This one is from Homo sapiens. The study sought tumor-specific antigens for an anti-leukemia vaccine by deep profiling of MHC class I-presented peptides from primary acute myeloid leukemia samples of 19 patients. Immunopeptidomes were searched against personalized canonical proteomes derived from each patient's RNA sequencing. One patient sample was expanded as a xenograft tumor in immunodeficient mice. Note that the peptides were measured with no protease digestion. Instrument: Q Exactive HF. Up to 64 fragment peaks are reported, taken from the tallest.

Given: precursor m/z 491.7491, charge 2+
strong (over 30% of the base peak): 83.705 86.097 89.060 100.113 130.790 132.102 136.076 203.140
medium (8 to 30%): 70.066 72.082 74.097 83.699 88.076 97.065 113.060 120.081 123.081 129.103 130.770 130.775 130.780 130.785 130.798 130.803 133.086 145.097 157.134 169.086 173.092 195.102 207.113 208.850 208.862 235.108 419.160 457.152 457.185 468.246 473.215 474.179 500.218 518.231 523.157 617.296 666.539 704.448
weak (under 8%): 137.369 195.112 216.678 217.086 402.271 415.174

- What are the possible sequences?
  #1 TAMDVVYAL | almost certain, 99%

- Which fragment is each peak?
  {"y(1)": 132.102, "y(2)": 203.140, "b(2)": 173.092, "b(4)": 419.160, "b(5)": 518.231, "b(6)": 617.296, "b(5)-H2O": 500.218, "a(2)": 145.097, "YA-CO internal": 207.113, "YA internal": 235.108, "immonium V": 72.082, "immonium L/I": 86.097, "immonium Y": 136.076}